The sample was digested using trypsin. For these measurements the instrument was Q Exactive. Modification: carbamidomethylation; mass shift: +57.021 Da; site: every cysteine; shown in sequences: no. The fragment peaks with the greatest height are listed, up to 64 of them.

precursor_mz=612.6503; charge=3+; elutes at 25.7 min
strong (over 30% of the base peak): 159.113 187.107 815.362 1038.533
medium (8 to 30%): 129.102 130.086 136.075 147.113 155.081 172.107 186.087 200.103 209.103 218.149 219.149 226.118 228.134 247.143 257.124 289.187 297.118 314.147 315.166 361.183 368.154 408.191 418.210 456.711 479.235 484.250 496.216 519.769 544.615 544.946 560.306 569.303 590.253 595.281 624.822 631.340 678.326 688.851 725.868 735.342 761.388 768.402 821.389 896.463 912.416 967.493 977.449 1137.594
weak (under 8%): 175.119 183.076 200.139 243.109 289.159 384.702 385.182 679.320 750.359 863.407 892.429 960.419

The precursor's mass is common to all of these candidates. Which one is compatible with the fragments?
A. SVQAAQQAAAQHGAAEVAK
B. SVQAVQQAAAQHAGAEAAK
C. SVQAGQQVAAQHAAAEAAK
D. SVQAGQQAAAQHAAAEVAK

Option C.

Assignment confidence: 0.99
Peaks accounted for: y1-H2O 129.102, y1-NH3 130.086, y1 147.113, a2 159.113, QA-CO internal 172.107, GQ internal 186.087, b2 187.107, QA internal 200.103, y2-H2O 200.139, HA internal 209.103, y2 218.149, VQ internal 228.134, QQ internal 257.124, y3 289.187, GQQ internal 314.147, b3 315.166, y8²⁺ 384.702, QAGQ internal 385.182, y10²⁺ 484.250, y11²⁺ 519.769, y6 560.306, y12²⁺ 569.303, y13-NH3²⁺ 624.822, y7 631.340, y14-NH3²⁺ 688.851, y15²⁺ 725.868, y16²⁺ 761.388, y8 768.402, y9 896.463, y10 967.493, y11 1038.533, y12 1137.594